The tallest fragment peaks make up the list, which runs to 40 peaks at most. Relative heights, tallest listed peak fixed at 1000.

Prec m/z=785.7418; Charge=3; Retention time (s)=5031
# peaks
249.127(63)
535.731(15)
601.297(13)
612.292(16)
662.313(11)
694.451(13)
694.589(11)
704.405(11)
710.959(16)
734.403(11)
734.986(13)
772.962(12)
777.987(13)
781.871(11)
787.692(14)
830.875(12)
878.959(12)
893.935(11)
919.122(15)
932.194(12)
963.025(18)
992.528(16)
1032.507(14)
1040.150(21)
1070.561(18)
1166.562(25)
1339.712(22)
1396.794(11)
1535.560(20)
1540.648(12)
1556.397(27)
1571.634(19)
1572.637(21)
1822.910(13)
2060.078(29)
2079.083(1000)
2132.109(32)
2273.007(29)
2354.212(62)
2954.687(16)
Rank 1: M[Dioxidation]IPGGLSEAKPATPEIQEIVDK
Confidence in the match: tentative, 40%
Assigned peaks: {"1070.561": "y9", "1339.712": "y12", "734.403": "y13++", "963.025": "y18++", "2079.083": "y20", "601.297": "b6", "1166.562": "b12-H2O", "249.127": "a2"}

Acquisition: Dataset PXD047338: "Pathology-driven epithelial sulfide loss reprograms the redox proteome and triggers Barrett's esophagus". Organism: Homo sapiens. The sample: material: esophageal biopsy. enzyme=trypsin. Acquired on timsTOF Pro 2.